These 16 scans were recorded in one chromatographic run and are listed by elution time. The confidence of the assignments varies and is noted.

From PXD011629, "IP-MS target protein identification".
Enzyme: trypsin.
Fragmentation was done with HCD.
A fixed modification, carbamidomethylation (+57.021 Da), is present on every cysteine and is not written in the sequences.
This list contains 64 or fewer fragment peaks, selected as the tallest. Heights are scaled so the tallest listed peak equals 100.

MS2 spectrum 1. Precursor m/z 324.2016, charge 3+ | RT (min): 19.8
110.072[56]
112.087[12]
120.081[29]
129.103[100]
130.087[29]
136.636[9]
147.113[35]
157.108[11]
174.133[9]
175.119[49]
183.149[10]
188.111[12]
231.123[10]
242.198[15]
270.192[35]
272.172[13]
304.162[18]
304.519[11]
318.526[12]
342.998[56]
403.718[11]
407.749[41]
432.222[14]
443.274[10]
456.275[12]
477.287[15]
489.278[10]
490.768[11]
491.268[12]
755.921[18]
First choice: RLLRQER
Conf.: 95%
Lower-ranked matches: -
Precursor error: -0.2 ppm
Bonds covered: 5 of 6
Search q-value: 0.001
Assigned peaks:
112.087: R-NH3 immonium
157.108: y1-H2O
175.119: y1
242.198: a2
270.192: b2
304.162: y2
318.526: parent-NH3³⁺
407.749: y6²⁺
432.222: y3

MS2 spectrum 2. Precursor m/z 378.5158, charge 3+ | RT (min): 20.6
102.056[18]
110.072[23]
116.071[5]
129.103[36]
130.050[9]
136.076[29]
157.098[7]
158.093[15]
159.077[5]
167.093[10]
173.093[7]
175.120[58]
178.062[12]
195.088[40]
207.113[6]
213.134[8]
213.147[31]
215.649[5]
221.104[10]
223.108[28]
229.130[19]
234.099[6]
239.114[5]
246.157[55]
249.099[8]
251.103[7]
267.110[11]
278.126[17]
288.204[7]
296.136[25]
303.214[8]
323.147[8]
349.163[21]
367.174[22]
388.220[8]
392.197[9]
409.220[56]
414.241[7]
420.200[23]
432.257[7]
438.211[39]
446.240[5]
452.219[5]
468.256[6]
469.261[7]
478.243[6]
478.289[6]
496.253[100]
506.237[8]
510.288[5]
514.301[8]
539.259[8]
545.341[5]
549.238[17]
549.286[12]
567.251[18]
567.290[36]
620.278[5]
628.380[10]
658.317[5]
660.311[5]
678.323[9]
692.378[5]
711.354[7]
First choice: GHTAAEASYAR
Conf.: 99%
Lower-ranked matches: -
Precursor error: -0.5 ppm
Bonds covered: 9 of 10
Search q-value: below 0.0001
Assigned peaks:
102.056: E immonium
110.072: H immonium
136.076: Y immonium
158.093: y1-NH3
159.077: internal AS
167.093: a2
173.093: internal TA
175.120: y1
195.088: b2
221.104: internal HT-H2O
223.108: internal SY-CO
229.130: y2-NH3
239.114: internal HT
246.157: y2
251.103: internal SY
278.126: b3-H2O
296.136: b3
349.163: b4-H2O
367.174: b4
392.197: y3-NH3
409.220: y3
420.200: b5-H2O
438.211: b5
478.243: y4-H2O
496.253: y4
539.259: a6
549.238: b6-H2O
567.251: b6
567.290: y5
620.278: b7-H2O
678.323: y6-H2O

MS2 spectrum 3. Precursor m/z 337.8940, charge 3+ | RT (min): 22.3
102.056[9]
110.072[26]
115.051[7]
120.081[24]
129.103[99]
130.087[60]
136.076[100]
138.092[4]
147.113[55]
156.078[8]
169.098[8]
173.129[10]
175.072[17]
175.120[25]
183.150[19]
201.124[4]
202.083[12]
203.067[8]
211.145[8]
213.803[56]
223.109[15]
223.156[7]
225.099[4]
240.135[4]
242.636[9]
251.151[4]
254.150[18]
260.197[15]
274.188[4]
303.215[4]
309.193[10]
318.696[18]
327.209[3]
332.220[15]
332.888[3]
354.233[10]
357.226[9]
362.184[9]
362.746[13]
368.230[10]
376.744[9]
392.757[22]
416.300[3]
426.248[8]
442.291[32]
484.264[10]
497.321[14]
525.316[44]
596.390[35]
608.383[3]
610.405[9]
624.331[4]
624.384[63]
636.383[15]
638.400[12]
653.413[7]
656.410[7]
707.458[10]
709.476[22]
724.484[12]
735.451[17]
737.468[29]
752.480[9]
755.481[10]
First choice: no reliable match

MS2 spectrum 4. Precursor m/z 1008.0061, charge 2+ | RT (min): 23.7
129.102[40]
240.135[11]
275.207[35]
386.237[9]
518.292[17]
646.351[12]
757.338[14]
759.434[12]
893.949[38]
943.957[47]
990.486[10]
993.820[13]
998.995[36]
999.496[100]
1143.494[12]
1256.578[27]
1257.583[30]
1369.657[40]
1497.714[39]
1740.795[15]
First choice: VEEEEERNQILQNEKK
Conf.: 90%
Lower-ranked matches: -
Precursor error: +0.5 ppm
Bonds covered: 6 of 15
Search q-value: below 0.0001
Assigned peaks:
129.102: y1-H2O
275.207: y2
386.237: y3-H2O
518.292: y4
646.351: y5
759.434: y6
893.949: y14²⁺
998.995: parent-H2O²⁺
999.496: parent-NH3²⁺
1143.494: b9
1256.578: b10
1257.583: b10+i
1369.657: b11
1497.714: b12
1740.795: b14

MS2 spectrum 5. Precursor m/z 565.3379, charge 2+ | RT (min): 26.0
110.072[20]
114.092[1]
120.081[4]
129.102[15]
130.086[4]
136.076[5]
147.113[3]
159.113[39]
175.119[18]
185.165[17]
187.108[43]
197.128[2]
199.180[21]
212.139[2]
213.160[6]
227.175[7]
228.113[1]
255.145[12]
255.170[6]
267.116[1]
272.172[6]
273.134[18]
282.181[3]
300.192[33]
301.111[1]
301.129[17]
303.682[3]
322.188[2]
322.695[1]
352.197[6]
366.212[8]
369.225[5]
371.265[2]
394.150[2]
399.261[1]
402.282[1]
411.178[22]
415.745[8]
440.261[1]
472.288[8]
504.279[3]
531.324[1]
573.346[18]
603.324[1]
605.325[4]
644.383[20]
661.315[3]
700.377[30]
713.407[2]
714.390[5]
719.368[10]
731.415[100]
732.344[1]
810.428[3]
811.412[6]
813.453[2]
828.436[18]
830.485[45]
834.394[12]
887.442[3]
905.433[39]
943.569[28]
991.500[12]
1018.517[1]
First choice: SVLVSAGNVKR
Conf.: 99%
Lower-ranked matches: -
Precursor error: -0.2 ppm
Bonds covered: 7 of 10
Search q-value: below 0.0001
Assigned peaks:
159.113: a2
175.119: y1
185.165: internal VL-CO
187.108: b2
213.160: internal VL
282.181: b3-H2O
300.192: b3
322.695: y6²⁺
366.212: y7²⁺
371.265: a4
399.261: b4
402.282: y3
415.745: y8²⁺
472.288: y9²⁺
573.346: y5
644.383: y6
713.407: y7-H2O
714.390: y7-NH3
731.415: y7
810.428: b9-NH3
813.453: y8-NH3
830.485: y8
943.569: y9
Likely also present: HYQPYAPPR, charge 2, m/z 564.78; its peaks: y2 272.172, b2 301.129, y3 369.225, y4 440.261, y5 603.324, y6 700.377, y7 828.436, y8 991.500

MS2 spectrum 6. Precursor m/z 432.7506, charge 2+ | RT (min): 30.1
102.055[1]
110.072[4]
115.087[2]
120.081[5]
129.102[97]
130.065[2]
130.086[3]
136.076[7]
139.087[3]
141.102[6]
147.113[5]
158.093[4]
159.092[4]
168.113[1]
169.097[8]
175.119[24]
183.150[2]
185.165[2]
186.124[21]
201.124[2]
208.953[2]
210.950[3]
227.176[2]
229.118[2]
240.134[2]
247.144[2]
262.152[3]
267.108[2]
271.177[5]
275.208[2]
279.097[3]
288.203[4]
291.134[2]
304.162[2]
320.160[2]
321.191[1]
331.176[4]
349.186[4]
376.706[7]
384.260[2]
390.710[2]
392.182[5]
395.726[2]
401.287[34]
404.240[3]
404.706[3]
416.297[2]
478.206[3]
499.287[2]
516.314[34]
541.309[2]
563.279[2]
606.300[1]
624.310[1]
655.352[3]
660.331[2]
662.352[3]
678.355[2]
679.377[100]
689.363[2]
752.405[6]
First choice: GKYDLLR
Conf.: 99%
Lower-ranked matches: -
Precursor error: +0.2 ppm
Bonds covered: 6 of 6
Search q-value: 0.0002
Assigned peaks:
136.076: Y immonium
158.093: y1-NH3
168.113: b2-H2O
169.097: b2-NH3
175.119: y1
186.124: b2
201.124: internal DL-CO
227.176: internal LL
229.118: internal DL
271.177: y2-NH3
279.097: internal YD
288.203: y2
321.191: a3
331.176: b3-H2O
349.186: b3
384.260: y3-NH3
392.182: internal YDL
395.726: y6-NH3²⁺
401.287: y3
404.240: y6²⁺
499.287: y4-NH3
516.314: y4
662.352: y5-NH3
679.377: y5

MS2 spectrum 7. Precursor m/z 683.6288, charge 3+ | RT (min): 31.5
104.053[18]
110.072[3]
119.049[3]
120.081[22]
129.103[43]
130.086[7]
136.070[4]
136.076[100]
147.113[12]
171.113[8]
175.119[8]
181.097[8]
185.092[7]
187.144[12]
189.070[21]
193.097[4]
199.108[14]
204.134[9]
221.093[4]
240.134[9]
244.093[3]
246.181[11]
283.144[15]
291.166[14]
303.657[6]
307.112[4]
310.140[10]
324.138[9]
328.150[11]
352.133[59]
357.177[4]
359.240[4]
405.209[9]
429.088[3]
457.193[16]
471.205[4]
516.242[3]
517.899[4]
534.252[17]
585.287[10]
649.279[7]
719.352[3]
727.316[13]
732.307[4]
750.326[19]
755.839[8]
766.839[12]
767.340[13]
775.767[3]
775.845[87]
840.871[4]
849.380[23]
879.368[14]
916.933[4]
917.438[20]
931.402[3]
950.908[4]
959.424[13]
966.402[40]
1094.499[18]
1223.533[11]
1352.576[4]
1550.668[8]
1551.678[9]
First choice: MGYFPTEEKSETDENSGK
Conf.: 99%
Lower-ranked matches: -
Precursor error: -1.7 ppm
Bonds covered: 17 of 17
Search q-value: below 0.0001
Assigned peaks:
104.053: M immonium
120.081: F immonium
129.103: y1-H2O
130.086: y1-NH3
136.076: Y immonium
147.113: y1
171.113: internal PT-CO
181.097: internal PT-H2O
189.070: b2
193.097: internal GY-CO
199.108: internal PT
204.134: y2
221.093: internal GY
244.093: internal EN
291.166: y3
310.140: internal PTE-H2O
324.138: a3
328.150: internal PTE
352.133: b3
405.209: y4
457.193: internal PTEE
516.242: y5-H2O
534.252: y5
585.287: internal PTEEK
649.279: y6
727.316: y13²⁺
750.326: y7
766.839: y14-H2O²⁺
767.340: y14-H2O²⁺+i
775.845: y14²⁺
840.871: y15-NH3²⁺
849.380: y15²⁺
879.368: y8
950.908: y17-NH3²⁺
959.424: y17²⁺
966.402: y9
1094.499: y10
1223.533: y11
1352.576: y12
1550.668: y14
1551.678: y14+i

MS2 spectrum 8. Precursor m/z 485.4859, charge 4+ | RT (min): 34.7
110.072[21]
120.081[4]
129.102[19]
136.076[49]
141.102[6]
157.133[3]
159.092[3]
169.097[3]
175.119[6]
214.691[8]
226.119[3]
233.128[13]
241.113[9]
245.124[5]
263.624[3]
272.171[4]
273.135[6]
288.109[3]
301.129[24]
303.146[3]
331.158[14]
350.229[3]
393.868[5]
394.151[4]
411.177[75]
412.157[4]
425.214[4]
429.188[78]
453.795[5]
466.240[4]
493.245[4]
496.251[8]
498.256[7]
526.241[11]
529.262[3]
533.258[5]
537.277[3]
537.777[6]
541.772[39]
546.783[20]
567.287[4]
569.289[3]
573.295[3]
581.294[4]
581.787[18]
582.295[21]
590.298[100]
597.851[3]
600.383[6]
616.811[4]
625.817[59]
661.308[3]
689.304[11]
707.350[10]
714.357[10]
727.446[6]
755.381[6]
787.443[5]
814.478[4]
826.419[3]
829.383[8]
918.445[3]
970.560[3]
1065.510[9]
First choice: HYQPYAPPRDFAAYRS
Conf.: 99%
Lower-ranked matches: -
Precursor error: -1.4 ppm
Bonds covered: 12 of 15
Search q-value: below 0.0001
Assigned peaks:
110.072: H immonium
120.081: F immonium
136.076: Y immonium
141.102: internal AP-CO
169.097: internal AP
226.119: internal QP
245.124: y2-NH3
263.624: b4²⁺
273.135: a2
301.129: b2
393.868: y10³⁺
411.177: b3-H2O
412.157: b3-NH3
425.214: y3
429.188: b3
466.240: internal PPRD
493.245: y8²⁺
496.251: y4
526.241: b4
533.258: y9-NH3²⁺
541.772: y9²⁺
567.287: y5
581.294: y10-H2O²⁺
581.787: y10-NH3²⁺
590.298: y10²⁺
616.811: y11-H2O²⁺
625.817: y11²⁺
661.308: a5
689.304: b5
707.350: y12²⁺
714.357: y6
829.383: y7
1065.510: y9-NH3

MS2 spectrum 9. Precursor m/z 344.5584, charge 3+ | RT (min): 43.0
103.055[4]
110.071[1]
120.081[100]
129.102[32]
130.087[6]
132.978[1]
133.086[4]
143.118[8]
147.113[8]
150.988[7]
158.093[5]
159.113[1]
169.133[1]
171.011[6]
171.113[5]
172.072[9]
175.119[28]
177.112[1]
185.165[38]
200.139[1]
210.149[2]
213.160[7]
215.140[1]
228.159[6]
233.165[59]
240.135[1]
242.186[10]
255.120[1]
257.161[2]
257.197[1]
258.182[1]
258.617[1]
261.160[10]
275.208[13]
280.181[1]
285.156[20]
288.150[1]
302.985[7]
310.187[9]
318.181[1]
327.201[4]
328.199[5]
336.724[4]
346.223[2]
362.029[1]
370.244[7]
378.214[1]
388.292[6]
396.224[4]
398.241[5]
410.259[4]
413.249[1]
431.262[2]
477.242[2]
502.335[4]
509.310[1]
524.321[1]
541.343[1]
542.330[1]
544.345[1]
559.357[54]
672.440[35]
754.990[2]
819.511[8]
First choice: VLFLGNLKK
Conf.: 99%
Lower-ranked matches: -
Precursor error: -0.5 ppm
Bonds covered: 7 of 8
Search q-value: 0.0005
Assigned peaks:
120.081: F immonium
129.102: y1-H2O
130.087: y1-NH3
143.118: internal LG-CO
147.113: y1
171.113: internal LG
172.072: internal GN
185.165: a2
213.160: b2
233.165: internal LF-CO
242.186: internal LK
257.197: y2-H2O
258.182: y2-NH3
261.160: internal LF
275.208: y2
280.181: y5²⁺
285.156: internal LGN
318.181: internal FLG
336.724: y6²⁺
388.292: y3
398.241: internal LGNL
410.259: y7²⁺
413.249: internal GNLK
431.262: internal LFLG
502.335: y4
542.330: y5-NH3
559.357: y5
672.440: y6
819.511: y7

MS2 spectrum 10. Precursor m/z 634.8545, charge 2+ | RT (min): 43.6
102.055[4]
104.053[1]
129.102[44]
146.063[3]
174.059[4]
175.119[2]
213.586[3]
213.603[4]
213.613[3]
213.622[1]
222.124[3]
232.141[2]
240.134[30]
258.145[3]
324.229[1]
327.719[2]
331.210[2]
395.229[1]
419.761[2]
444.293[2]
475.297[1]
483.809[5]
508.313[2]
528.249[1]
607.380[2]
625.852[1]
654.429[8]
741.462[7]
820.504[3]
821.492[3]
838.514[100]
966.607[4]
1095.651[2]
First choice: (ac)-MAEAIIGPLVGR
Conf.: 85%
Lower-ranked matches: -
Precursor error: -1.1 ppm
Bonds covered: 5 of 11
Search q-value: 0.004
Assigned peaks:
102.055: E immonium
104.053: M immonium
146.063: a1
174.059: b1
175.119: y1
232.141: y2
331.210: y3
444.293: y4
625.852: parent-H2O²⁺
1095.651: y11

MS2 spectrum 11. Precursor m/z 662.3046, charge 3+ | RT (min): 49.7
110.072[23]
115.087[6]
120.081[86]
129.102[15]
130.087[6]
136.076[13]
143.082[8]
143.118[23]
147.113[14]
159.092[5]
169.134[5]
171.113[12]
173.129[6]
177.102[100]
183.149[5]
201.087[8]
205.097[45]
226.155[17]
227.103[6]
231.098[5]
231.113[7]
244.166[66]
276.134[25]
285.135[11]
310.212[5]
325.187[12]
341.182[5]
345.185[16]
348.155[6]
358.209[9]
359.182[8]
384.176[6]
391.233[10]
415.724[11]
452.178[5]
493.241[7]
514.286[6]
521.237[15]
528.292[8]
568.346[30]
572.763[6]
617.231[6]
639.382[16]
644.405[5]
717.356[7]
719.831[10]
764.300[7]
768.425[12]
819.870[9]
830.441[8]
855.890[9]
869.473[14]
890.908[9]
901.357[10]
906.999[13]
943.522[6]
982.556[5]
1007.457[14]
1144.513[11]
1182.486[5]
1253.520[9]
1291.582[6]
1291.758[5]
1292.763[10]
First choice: GFAAAEFFHSNYDHFPK
Conf.: 99%
Lower-ranked matches: -
Precursor error: +0.8 ppm
Bonds covered: 11 of 16
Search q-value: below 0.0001
Assigned peaks:
110.072: H immonium
115.087: internal AA-CO
120.081: F immonium
129.102: y1-H2O
130.087: y1-NH3
136.076: Y immonium
143.082: internal AA
147.113: y1
177.102: a2
201.087: internal AE
205.097: b2
226.155: y2-H2O
244.166: y2
276.134: b3
285.135: internal FH
348.155: internal AEF
391.233: y3
528.292: y4
572.763: y9²⁺
719.831: y11²⁺
819.870: y13²⁺
890.908: y15²⁺
1007.457: y8
1144.513: y9
1291.582: y10

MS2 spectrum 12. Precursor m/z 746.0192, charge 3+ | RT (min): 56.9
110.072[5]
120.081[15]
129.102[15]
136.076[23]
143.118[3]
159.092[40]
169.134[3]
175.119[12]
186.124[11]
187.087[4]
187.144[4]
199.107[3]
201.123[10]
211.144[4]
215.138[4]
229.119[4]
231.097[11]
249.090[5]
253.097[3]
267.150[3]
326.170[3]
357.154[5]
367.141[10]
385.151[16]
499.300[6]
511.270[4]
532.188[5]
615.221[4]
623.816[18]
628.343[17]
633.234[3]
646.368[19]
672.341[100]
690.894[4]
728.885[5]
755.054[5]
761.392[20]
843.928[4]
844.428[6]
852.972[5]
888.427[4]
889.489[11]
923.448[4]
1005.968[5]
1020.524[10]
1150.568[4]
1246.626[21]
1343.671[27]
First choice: ESWM(ox)TELPPEMKDFGLGPR
Conf.: 99%
Lower-ranked matches: -
Precursor error: +0.8 ppm
Bonds covered: 10 of 18
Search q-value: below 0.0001
Assigned peaks:
120.081: F immonium
159.092: W immonium
175.119: y1
211.144: internal LP
231.097: internal TE
249.090: internal M(ox)T
385.151: b3-H2O
499.300: y5
532.188: b4-H2O
623.816: y11²⁺
633.234: b5-H2O
646.368: y6
672.341: y12²⁺
728.885: y13²⁺
761.392: y7
843.928: y15²⁺
844.428: y15²⁺+i
889.489: y8
1020.524: y9
1246.626: y11
1343.671: y12

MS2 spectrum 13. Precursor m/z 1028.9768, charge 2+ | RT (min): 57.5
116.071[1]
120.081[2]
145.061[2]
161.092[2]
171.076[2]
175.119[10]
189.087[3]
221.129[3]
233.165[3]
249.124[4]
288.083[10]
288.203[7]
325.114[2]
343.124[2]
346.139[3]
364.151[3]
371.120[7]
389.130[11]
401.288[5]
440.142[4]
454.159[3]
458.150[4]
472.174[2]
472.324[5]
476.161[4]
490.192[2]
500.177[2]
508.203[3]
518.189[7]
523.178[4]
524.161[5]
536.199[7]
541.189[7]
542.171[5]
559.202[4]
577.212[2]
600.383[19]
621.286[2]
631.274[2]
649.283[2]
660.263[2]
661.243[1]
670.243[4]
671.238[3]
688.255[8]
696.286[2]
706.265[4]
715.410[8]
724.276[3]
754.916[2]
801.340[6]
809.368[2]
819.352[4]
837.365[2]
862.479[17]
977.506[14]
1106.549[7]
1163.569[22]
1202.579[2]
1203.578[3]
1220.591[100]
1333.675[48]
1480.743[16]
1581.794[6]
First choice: STNGDTFLGGEDFDQALLR at M+1
Conf.: 90%
Lower-ranked matches: -
Bonds covered: 15 of 18
Assigned peaks:
120.081: F immonium
161.092: a2
171.076: b2-H2O
175.119: y1
189.087: b2
221.129: internal TF-CO
249.124: internal TF
288.203: y2
343.124: b4-NH3
346.139: internal DTF-H2O
364.151: internal DTF
401.288: y3
458.150: b5-NH3
472.324: y4
559.202: b6-NH3
600.383: y5
706.265: b7-NH3
715.410: y6
819.352: b8-NH3
862.479: y7
977.506: y8
1106.549: y9
1163.569: y10
1202.579: y11-H2O
1203.578: y11-H2O+i
1220.591: y11
1333.675: y12
1480.743: y13
1581.794: y14

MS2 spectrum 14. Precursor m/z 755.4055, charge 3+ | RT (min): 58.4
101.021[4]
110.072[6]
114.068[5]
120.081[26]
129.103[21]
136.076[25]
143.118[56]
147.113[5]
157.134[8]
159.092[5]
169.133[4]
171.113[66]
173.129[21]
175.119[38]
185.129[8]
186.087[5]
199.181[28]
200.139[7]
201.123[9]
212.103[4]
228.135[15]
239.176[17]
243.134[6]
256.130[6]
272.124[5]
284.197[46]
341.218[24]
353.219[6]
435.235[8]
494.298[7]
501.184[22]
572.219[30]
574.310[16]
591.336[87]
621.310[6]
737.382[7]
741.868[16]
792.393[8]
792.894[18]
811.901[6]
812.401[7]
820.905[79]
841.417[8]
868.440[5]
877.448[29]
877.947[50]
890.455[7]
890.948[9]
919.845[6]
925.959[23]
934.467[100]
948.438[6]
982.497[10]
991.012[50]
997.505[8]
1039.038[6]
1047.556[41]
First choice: AVLLNLGTIELYGSNDPYRR
Conf.: 90%
Lower-ranked matches: -
Precursor error: -0.6 ppm
Bonds covered: 9 of 19
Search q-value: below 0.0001
Assigned peaks:
136.076: Y immonium
143.118: a2
171.113: b2
175.119: y1
200.139: internal LN-CO
228.135: internal LN
243.134: internal IE
284.197: b3
341.218: internal LLN
494.298: b5-NH3
574.310: y4-NH3
591.336: y4
741.868: y12²⁺
792.393: y13²⁺
811.901: y14-H2O²⁺
812.401: y14-H2O²⁺+i
820.905: y14²⁺
868.440: y15-H2O²⁺
877.448: y15²⁺
877.947: y15²⁺+i
925.959: y16-NH3²⁺
934.467: y16²⁺
982.497: y17-NH3²⁺
991.012: y17²⁺
1039.038: y18-NH3²⁺
1047.556: y18²⁺

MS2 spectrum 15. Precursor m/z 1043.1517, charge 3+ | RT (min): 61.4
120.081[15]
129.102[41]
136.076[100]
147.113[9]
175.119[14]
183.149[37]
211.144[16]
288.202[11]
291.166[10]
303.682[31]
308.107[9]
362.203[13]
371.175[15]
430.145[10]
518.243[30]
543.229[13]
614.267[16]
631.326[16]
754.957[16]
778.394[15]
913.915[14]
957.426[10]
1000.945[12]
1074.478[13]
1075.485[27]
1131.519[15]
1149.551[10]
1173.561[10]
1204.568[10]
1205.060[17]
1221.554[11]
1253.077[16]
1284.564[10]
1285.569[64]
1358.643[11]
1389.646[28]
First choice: VSYPLCFIFSSPVGCKPEQQM(ox)MYAGSK
Conf.: 55%
Lower-ranked matches: VSYPLCFIFSSPVGCKPEQQMM(ox)YAGSK, 30%
Same sequence; the site is what is uncertain.
Assigned peaks for the first candidate:
120.081: F immonium
129.102: y1-H2O
136.076: Y immonium
147.113: y1
183.149: internal PL-CO
211.144: internal PL
291.166: y3
308.107: internal CF
362.203: y4
371.175: internal PLC
518.243: internal PLCF
631.326: internal PLCFI
778.394: internal PLCFIF
913.915: y16²⁺
957.426: y17²⁺
1000.945: y18²⁺
1074.478: y19²⁺
1204.568: y21²⁺
1205.060: y21²⁺+i
1221.554: y11-CH4SO
1284.564: y22²⁺
1285.569: y11
1389.646: y24²⁺

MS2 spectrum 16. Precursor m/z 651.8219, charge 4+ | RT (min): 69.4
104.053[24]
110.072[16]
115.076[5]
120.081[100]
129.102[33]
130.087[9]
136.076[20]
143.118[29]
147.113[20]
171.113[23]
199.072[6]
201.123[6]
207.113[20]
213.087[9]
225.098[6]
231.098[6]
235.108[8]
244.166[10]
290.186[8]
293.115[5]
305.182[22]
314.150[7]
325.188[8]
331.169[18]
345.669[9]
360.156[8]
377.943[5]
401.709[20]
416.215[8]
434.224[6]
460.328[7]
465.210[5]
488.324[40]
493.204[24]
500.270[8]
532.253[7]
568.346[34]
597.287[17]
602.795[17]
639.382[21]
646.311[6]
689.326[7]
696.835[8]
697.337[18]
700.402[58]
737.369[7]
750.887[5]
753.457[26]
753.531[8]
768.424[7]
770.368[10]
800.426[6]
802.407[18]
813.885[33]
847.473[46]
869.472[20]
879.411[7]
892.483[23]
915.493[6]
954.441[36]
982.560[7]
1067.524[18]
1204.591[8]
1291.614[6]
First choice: KFVIPDFMSFTSHIDELYESAK
Conf.: 99%
Lower-ranked matches: -
Precursor error: -1.3 ppm
Bonds covered: 14 of 21
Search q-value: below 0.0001
Assigned peaks:
104.053: M immonium
110.072: H immonium
120.081: F immonium
129.102: y1-H2O
130.087: y1-NH3
136.076: Y immonium
147.113: y1
201.123: y2-NH3
207.113: internal SF-CO
213.087: internal PD
225.098: internal SH
235.108: internal SF
293.115: internal YE
305.182: y3
360.156: internal PDF
416.215: y4-H2O
434.224: y4
460.328: a4
488.324: b4
568.346: b5-NH3
597.287: y5
602.795: y10²⁺
646.311: y11²⁺
696.835: y12²⁺
700.402: b6
770.368: y13²⁺
813.885: y14²⁺
847.473: b7
879.411: y15²⁺
954.441: y8
1067.524: y9
1204.591: y10
1291.614: y11